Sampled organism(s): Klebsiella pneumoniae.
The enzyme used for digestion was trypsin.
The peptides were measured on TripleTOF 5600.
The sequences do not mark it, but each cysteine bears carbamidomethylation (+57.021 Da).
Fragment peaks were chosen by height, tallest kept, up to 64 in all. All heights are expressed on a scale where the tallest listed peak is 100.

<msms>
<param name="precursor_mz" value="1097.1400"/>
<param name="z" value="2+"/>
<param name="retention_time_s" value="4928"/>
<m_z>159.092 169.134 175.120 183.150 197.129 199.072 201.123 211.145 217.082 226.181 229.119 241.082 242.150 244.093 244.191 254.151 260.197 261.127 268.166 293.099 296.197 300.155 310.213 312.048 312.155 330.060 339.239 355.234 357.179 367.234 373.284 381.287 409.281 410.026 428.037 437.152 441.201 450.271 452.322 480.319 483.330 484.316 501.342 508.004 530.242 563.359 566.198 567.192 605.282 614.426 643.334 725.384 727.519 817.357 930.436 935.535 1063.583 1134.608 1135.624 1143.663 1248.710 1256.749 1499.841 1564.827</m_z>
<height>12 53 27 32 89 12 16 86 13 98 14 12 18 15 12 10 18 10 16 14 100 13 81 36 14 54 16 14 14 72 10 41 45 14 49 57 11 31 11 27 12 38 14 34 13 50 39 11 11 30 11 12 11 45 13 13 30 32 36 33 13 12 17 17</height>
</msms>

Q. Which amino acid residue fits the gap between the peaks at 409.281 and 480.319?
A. Peak-to-peak difference 71.038; matches alanine (A), residue mass 71.037.

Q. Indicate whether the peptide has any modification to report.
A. No modifications to list.

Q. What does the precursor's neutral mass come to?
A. With 1.00728 as the proton mass, (m/z − 1.00728) × 2 = 2192.265 Da.

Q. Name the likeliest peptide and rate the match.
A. LPVVATLNELSEEALIQILK (99%)

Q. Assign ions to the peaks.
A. 260.20 y_2, 373.28 y_3, 501.34 y_4, 614.43 y_5, 727.52 y_6, 1143.66 y_10, 1256.75 y_11, 1499.84 y_13, 211.15 b_2, 310.21 b_3, 409.28 b_4, 480.32 b_5, 483.33 y_4-H2O, 484.32 y_4-NH3, 563.36 b_6-H2O, 183.15 a_2, 381.29 a_4, 452.32 a_5, 296.20 int. PVV, 355.23 int. LIQ, 357.18 int. LNE, 367.23 int. PVVA

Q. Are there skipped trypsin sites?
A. Zero missed sites.

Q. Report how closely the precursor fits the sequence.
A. We calculate m/z 1097.1407, so the error is -0.6 ppm.